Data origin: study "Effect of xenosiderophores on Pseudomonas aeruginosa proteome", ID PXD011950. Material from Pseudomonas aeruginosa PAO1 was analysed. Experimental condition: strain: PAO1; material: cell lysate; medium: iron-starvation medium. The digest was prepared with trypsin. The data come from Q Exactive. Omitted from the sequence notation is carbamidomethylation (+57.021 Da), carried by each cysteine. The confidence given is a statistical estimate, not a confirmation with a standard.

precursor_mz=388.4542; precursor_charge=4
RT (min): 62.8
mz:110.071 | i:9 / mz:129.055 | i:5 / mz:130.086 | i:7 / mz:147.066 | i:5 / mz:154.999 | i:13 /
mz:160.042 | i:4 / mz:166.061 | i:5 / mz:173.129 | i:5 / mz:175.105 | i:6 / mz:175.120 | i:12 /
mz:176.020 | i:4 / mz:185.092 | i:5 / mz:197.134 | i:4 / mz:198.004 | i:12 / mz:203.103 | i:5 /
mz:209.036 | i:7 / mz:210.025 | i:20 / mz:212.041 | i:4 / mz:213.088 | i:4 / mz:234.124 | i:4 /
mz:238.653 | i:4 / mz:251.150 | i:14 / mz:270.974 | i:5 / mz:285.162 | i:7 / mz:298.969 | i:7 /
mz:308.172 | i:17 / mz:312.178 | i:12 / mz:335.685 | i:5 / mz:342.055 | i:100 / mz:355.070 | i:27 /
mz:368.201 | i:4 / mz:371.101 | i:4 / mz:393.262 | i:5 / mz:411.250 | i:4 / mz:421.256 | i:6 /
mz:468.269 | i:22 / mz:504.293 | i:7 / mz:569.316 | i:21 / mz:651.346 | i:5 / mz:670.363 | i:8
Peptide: IHGITEETTTGVHR (0.99)
Molecular formula: C65H107N21O23
Monoisotopic mass: 1549.7849 Da
Mass error: +1.8 ppm
Matched intensity: 36%
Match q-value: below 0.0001
Precursor neutral mass: 1549.788 Da
Peak assignments:
110.07 → H immonium
175.12 → y(1)
251.15 → b(2)
285.16 → y(5)^2+
308.17 → b(3)
312.18 → y(2)
335.69 → y(6)^2+
393.26 → a(4)
411.25 → y(3)
421.26 → b(4)
468.27 → y(4)
504.29 → b(5)-H2O
569.32 → y(5)
651.35 → b(6)
670.36 → y(6)